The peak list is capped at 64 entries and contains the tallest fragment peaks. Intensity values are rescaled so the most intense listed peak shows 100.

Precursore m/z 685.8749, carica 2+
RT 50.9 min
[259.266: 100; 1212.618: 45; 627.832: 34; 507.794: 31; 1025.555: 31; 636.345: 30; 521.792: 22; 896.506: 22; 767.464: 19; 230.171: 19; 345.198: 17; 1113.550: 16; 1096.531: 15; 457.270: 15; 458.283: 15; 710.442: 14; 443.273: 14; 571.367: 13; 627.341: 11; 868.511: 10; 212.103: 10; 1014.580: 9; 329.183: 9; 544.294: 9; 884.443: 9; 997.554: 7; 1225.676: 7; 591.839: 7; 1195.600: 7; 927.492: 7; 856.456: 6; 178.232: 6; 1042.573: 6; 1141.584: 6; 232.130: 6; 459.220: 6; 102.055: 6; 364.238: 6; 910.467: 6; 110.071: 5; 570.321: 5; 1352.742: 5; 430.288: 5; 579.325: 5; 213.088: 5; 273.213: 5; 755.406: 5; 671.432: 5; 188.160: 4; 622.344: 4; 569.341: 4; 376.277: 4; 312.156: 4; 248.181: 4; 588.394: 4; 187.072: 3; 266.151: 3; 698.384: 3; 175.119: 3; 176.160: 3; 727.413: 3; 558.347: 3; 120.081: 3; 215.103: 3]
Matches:
#1 (tmt)-DLLRGEEPNV	99%
PTMs: a TMT 6/10/11-plex tag on the N-terminus
Calculated monoisotopic mass: 1369.7404 Da
Mass error: -3.8 ppm
Share of listed intensity explained: 35%
Cleavages seen: 7 of 9
Organism: Bacillus subtilis
Neutral mass: 1369.735 Da
Ions assigned: 102.055 E immonium, 215.103 y_2-NH3, 230.171 tag ion, 232.130 y_2, 312.156 y_3-NH3, 329.183 y_3, 345.198 b_1, 430.288 a_2, 457.270 b_6 2+, 458.283 b_2, 521.792 b_7 2+, 570.321 b_8 2+, 571.367 b_3, 627.341 b_9 2+, 710.442 b_4-NH3, 767.464 b_5-NH3, 896.506 b_6-NH3, 1014.580 a_7, 1025.555 b_7-NH3, 1042.573 b_7

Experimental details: Material from Bacillus subtilis PY79 was analysed. Protein cleavage by trypsin. MS/MS acquired on Orbitrap Fusion.